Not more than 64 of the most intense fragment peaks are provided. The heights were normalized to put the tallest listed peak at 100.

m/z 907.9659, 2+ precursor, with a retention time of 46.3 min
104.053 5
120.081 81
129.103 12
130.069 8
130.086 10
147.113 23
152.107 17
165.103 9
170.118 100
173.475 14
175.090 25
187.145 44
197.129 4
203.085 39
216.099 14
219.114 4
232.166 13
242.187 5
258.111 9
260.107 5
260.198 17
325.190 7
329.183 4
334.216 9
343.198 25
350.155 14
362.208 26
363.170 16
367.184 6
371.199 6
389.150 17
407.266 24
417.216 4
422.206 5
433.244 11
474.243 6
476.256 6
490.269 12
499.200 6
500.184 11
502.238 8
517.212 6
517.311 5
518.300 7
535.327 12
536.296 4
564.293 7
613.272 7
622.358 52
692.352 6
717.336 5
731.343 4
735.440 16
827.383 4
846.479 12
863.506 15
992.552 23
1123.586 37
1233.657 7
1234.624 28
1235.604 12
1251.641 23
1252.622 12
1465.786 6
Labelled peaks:
147.113 → y1+
260.198 → y2+
407.266 → y3+
535.327 → y4+
622.358 → y5+
735.440 → y6+
863.506 → y7+
992.552 → y8+
1123.586 → y9+
1251.641 → y10+
1465.786 → y11+
203.085 → b2+
350.155 → b3+
564.293 → b4+
692.352 → b5+
129.103 → y1-H2O+
130.086 → y1-NH3+
242.187 → y2-H2O+
518.300 → y4-NH3+
846.479 → y7-NH3+
1234.624 → y10-NH3+
175.090 → a2+
536.296 → a4+
216.099 → internal SQ
219.114 → internal AF
258.111 → internal EQ
260.107 → internal QM
329.183 → internal QIS
334.216 → internal FK(hib)-CO
343.198 → internal K(hib)Q
362.208 → internal FK(hib)
363.170 → internal SQF
389.150 → internal QME
433.244 → internal AFK(hib)
474.243 → internal K(hib)QM
476.256 → internal ISQF
490.269 → internal FK(hib)Q
502.238 → internal MEQI
517.212 → internal QMEQ
104.053 → imm(M)
120.081 → imm(F)
Best match: MAFK(hib)QMEQISQFLK (confidence 90%)
Elemental formula: C82H131N19O23S2; Calculated mass: 1813.9107 Da; Mass error: +3.6 ppm; Cleavages seen: 12 of 13; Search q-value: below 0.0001; Source protein: Transgelin-3 (Tagln3, Q9R1Q8)

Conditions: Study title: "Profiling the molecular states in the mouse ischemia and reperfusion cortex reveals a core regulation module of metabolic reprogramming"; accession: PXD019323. Origin (species): Mus musculus. Proteins were digested with trypsin. For these measurements the instrument was Q Exactive Plus and fragmentation was done by HCD.